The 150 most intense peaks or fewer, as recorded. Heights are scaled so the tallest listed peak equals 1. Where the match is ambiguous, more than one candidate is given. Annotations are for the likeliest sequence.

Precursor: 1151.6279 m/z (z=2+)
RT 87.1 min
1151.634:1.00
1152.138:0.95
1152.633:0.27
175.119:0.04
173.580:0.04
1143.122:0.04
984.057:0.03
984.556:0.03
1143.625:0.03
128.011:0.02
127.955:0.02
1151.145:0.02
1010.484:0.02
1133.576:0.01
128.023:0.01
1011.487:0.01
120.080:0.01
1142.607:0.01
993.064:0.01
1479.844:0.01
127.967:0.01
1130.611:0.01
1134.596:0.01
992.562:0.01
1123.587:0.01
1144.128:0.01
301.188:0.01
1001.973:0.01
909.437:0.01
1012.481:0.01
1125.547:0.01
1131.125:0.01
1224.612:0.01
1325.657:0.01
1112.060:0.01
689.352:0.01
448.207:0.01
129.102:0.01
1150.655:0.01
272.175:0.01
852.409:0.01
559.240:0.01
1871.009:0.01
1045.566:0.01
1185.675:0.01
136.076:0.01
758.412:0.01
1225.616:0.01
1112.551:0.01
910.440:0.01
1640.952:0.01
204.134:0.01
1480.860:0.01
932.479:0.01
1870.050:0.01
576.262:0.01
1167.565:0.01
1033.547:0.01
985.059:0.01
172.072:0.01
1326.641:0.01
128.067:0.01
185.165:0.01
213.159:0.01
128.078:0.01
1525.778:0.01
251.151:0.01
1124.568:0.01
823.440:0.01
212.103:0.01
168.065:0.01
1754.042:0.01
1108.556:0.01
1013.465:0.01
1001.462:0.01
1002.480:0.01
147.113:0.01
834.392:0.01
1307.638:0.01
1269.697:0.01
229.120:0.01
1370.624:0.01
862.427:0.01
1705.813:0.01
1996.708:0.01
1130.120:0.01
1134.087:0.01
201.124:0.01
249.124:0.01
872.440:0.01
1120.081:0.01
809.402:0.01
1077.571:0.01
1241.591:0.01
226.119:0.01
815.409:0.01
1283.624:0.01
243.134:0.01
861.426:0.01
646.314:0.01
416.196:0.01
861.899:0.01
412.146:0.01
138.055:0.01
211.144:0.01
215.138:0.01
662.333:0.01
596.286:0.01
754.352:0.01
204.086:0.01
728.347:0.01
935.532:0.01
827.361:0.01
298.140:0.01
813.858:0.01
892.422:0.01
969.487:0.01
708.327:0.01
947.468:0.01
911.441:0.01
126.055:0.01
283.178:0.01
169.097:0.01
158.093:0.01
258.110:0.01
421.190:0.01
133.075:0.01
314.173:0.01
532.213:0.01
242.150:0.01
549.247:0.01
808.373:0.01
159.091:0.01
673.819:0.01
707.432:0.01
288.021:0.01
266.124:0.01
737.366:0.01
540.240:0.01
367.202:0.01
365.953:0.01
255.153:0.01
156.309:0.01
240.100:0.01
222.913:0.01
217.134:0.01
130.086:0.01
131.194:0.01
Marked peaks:
1151.63  p++
1152.14  p++ 13C
1152.63  p++ 13C2
175.12  y1+
1143.12  p-NH3++
984.06  y18-NH3++
984.56  y18-NH3++ 13C
1143.63  p-NH3++ 13C
120.08  immonium F
1142.61  p-H2O++
993.06  y18++ 13C
1479.84  y13+
1130.61  b11+
992.56  y18++
1144.13  p-NH3++ 13C2
1640.95  b16+
1480.86  y13+ 13C
1870.05  y17-NH3+
1033.55  b10+
985.06  y18-NH3++ 13C2
172.07  b2+
1754.04  b17+
1269.70  y11+
872.44  y7-NH3+
416.20  b4+
662.33  y5+
935.53  y17-NH3++
158.09  y1-NH3+
421.19  y3+
532.21  y4-NH3+
549.25  y4+
Top hit: GNFPPGPRPLPLLGNLLQMDR
Certainty: 0.90
Other candidates: n/a
Modifications: none
Calculated monoisotopic mass: 2301.2416 Da
Share of listed intensity explained: 80%
Order taken from the database: G1-N2, P5-R8, P9-L10, L12-L16, M19-D20

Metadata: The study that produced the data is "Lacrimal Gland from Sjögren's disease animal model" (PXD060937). Taxon: Mus musculus. The sample: material: lacrimal gland; strain: BALB/c; health: healthy control; time: 38 weeks of age; extract: urea lysate, S-Trap tryptic digest. Proteolytic enzyme: trypsin. MS instrument: Orbitrap Fusion ETD | fragmentation: HCD.